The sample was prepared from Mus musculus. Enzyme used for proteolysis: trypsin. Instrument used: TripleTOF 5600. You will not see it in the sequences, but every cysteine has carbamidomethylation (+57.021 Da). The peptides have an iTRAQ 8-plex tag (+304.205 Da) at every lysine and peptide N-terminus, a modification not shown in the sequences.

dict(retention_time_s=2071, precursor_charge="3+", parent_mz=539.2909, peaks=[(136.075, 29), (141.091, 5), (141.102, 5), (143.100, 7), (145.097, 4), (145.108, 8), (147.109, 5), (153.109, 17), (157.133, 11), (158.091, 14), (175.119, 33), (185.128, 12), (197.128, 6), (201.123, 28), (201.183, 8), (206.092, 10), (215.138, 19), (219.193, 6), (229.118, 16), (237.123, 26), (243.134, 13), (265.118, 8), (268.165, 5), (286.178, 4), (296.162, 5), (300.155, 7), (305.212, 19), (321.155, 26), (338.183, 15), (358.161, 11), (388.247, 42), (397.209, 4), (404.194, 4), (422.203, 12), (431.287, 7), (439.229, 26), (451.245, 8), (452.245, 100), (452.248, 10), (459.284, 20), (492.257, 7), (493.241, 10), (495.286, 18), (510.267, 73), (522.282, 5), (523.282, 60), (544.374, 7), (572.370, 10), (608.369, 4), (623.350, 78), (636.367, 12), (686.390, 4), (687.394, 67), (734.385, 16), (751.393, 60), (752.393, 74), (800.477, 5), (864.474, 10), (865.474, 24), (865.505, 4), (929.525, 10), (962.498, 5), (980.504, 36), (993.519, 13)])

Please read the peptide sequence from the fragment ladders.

The 3+ precursor at m/z 539.2909 corresponds to a neutral mass of 1614.851 Da.

The y ions, taken from the C-terminus, build up from water plus a proton (19.018):
y1 175.119: +156.101 = R
y2 338.183: +163.064 = Y
y3 439.229: +101.046 = T
y4 510.267: +71.038 = A
y5 623.350: +113.083 = L/I
y6 752.393: +129.043 = E
y7 865.474: +113.081 = L/I
y8 980.504: +115.030 = D
The last y ion falls 635.35 short of MH+, which corresponds to residues left unassigned

b series | from N-terminus | start H+ (1.007):
b1 452.248: +451.241 = M(+15.99) with the terminal +304.21
b2 523.282: +71.034 = A
b3 636.367: +113.085 = L/I
b4 751.393: +115.026 = D
b5 864.474: +113.081 = L/I
b6 993.519: +129.045 = E

The peptide in the match is M[Oxidation]ALDIEIATYR, at 1614.859 Da by calculation. The masses do not tell L from I, so that choice is not read from the ladders.

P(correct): 99%
Ions assigned:
imm(Y): 136.075
AL-CO internal: 157.133
y1-NH3: 158.091
y1: 175.119
AL internal: 185.128
LD-CO internal: 201.123
IE-CO internal: 215.138
LD internal: 229.118
TY-CO internal: 237.123
IE internal: 243.134
TY internal: 265.118
IAT-H2O internal: 268.165
IAT internal: 286.178
ALD internal: 300.155
cleaved tag: 305.212
y2-NH3: 321.155
y2: 338.183
DIE internal: 358.161
y3-NH3: 422.203
y3: 439.229
b1: 452.248
b2-CH4SO: 459.284
y4-H2O: 492.257
y4-NH3: 493.241
a2: 495.286
y4: 510.267
b2: 523.282
b3-CH4SO: 572.370
a3: 608.369
y5: 623.350
b3: 636.367
b4-CH4SO: 687.394
y6-H2O: 734.385
b4: 751.393
y6: 752.393
b5-CH4SO: 800.477
b5: 864.474
y7: 865.474
b6-CH4SO: 929.525
y8-H2O: 962.498
y8: 980.504
b6: 993.519